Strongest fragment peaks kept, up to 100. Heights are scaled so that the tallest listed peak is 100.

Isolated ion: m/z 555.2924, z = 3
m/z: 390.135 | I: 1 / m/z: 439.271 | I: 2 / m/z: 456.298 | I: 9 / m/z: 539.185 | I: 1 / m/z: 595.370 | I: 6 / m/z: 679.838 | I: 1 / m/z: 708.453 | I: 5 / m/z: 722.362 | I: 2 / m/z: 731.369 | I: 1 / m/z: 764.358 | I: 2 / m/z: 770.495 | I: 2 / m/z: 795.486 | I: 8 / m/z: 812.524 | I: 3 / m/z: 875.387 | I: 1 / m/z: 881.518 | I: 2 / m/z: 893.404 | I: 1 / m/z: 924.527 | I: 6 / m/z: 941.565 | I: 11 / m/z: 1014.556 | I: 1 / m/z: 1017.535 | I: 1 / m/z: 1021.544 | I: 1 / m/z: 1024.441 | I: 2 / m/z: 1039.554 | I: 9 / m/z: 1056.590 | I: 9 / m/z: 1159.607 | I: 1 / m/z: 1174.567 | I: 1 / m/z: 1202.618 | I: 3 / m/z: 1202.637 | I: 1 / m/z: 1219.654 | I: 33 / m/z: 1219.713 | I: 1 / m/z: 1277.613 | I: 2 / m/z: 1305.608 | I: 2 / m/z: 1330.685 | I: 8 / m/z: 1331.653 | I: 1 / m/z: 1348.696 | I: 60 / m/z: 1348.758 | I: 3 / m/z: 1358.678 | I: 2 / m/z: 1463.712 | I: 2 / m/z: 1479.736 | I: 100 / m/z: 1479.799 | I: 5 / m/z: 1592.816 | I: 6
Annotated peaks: 456.298 y_4 | 812.524 y_7 +SLR | 941.565 y_8 +E | 1056.590 y_9 +D | 1219.654 y_10 +Y | 1348.696 y_11 +E | 1479.736 y_12 +M | 1592.816 y_13 +L | 1305.608 b_11 | 439.271 y_4-NH3 | 595.370 y_5-NH3 | 708.453 y_6-NH3 | 795.486 y_7-NH3 | 924.527 y_8-NH3 | 1039.554 y_9-NH3 | 1202.618 y_10-NH3 | 1330.685 y_11-H2O | 1331.653 y_11-NH3 | 731.369 y_12-H2O²⁺ | 1358.678 b_12-H2O | 679.838 b_12-H2O²⁺ | 539.185 int MEYD
Proposed peptide: ALMEYDESLRPALR
Confidence in the match: 0.99
PTMs: none
Chemical formula: C72H118N20O23S
Error: +9.3 ppm
Backbone bonds with an ion: 9 of 13
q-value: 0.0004
Observed mass: 1662.855 Da

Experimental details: The study asks how the small protein TsrA represses the type III secretion system 2 regulator VtrB in Vibrio parahaemolyticus. His-tagged TsrA on Ni-NTA beads was incubated with bacterial lysate, and a co-purifying band of about 17 kDa was cut from an SDS-PAGE gel and identified by LC-MS/MS. Enzyme used for proteolysis: trypsin.